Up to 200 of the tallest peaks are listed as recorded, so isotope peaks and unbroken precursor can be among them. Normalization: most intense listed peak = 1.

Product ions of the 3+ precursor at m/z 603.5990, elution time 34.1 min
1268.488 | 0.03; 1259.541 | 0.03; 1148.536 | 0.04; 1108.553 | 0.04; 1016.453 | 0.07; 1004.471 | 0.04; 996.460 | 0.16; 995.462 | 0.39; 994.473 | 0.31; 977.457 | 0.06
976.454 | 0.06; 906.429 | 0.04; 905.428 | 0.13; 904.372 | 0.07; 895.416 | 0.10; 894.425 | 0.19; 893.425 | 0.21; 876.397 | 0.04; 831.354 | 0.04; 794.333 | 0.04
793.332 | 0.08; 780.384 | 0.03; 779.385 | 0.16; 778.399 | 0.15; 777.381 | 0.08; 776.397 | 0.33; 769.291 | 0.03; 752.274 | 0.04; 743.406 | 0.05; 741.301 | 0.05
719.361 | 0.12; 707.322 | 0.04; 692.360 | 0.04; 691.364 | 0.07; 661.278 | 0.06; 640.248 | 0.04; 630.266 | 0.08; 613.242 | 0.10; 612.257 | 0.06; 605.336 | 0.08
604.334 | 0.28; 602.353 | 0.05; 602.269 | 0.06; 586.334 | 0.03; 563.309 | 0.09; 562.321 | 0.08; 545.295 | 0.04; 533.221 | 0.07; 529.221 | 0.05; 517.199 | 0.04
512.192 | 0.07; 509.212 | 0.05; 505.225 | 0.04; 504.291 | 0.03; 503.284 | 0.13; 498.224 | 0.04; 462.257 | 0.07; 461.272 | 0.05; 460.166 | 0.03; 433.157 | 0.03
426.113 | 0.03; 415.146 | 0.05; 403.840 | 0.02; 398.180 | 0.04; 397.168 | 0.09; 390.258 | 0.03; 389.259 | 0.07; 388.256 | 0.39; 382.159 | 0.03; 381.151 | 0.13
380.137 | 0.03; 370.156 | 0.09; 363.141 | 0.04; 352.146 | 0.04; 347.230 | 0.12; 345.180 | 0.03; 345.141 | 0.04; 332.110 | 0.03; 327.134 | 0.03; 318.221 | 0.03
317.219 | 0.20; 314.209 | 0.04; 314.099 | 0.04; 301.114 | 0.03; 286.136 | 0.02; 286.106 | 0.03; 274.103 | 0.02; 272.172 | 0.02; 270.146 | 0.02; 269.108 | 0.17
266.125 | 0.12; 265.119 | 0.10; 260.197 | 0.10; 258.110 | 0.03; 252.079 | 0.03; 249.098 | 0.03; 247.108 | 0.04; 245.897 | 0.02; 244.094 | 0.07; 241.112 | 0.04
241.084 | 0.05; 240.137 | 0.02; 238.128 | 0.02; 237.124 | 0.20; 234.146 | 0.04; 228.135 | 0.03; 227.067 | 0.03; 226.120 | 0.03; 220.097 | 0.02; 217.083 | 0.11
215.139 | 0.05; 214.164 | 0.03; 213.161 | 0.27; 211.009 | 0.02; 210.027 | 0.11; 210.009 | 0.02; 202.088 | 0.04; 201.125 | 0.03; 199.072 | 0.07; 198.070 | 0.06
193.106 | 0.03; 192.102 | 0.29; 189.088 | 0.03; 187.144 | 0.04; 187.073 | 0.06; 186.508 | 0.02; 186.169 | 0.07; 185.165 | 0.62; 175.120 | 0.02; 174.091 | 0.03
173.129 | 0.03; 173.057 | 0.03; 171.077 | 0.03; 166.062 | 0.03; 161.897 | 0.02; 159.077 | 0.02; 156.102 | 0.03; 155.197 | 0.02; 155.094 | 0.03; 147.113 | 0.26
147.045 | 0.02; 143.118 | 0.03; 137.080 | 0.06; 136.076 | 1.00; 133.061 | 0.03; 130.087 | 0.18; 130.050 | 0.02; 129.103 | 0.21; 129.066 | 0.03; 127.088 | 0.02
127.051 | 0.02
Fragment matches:
129.103,y1-H2O
130.087,y1-NH3
136.076,Y immonium
137.080,Y immonium 13C
147.113,y1
237.124,a2
238.128,a2 13C
244.094,int(DAG)
247.108,b2-H2O
258.110,b4-H2O^2+
260.197,y2
265.119,b2
274.103,int(GDT)
314.099,int(DTD-H2O)
317.219,y3
318.221,y3 13C
332.110,int(DTD)
345.141,int(TDAG)
352.146,int(TMH-H2O)
370.156,int(TMH)
381.151,int(HQD)
388.256,y4
389.259,y4 13C
397.168,int(MHQ)
503.284,y5
504.291,y5 13C
505.225,a4
509.212,int(HQDQ)
512.192,int(MHQD)
533.221,b4
661.278,b5
707.322,y13^2+
719.361,y7
904.372,b7
905.428,y9
906.429,y9 13C
1016.453,y10-NH3
1259.541,y12-NH3
Possible peptides:
* YTMHQDQEGDTDAGLK	near certain, 99%
Theoretical neutral mass: 1807.7683 Da; Bond coverage: 11 of 15; Source protein: Microtubule-associated protein tau (MAPT, P10636); Location: 29-44; Organism: Homo sapiens; Order taken from the database: Y1-T2, D6-Q7, E8-G9, D10-T11

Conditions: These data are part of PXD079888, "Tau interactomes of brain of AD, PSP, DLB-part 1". Origin (species): Homo sapiens. The sample: material: postmortem brain; clinical group: dementia with Lewy bodies; treatment: pull-down with T18 anti-misfolded tau antibody. The protein sample was treated with trypsin for digestion. Instrument: Q Exactive (fragmentation by HCD).